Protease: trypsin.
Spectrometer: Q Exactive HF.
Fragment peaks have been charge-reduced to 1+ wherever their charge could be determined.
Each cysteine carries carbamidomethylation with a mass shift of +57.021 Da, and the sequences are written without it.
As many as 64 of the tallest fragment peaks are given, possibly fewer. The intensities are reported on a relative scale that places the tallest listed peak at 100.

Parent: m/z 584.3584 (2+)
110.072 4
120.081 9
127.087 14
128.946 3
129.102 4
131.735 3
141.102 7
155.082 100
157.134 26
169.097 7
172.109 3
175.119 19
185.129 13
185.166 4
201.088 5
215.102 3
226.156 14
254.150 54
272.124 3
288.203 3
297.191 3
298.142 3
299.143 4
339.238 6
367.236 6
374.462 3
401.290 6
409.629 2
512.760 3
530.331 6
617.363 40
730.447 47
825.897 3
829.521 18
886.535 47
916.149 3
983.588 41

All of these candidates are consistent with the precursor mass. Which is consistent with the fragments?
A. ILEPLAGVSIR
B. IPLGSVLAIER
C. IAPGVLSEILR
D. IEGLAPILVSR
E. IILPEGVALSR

Choice C, IAPGVLSEILR. How many b and y ions does each candidate match? 2 for A, 1 for B, 10 for C, 1 for D and 1 for E.

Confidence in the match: 99%
Explained peaks:
m/z 175.119: y1
m/z 288.203: y2
m/z 401.290: y3
m/z 530.331: y4
m/z 617.363: y5
m/z 730.447: y6
m/z 829.521: y7
m/z 886.535: y8
m/z 983.588: y9
m/z 185.129: b2
m/z 157.134: a2
m/z 127.087: internal PG-CO
m/z 141.102: internal AP-CO
m/z 155.082: internal PG
m/z 169.097: internal AP
m/z 254.150: internal PGV
m/z 367.236: internal PGVL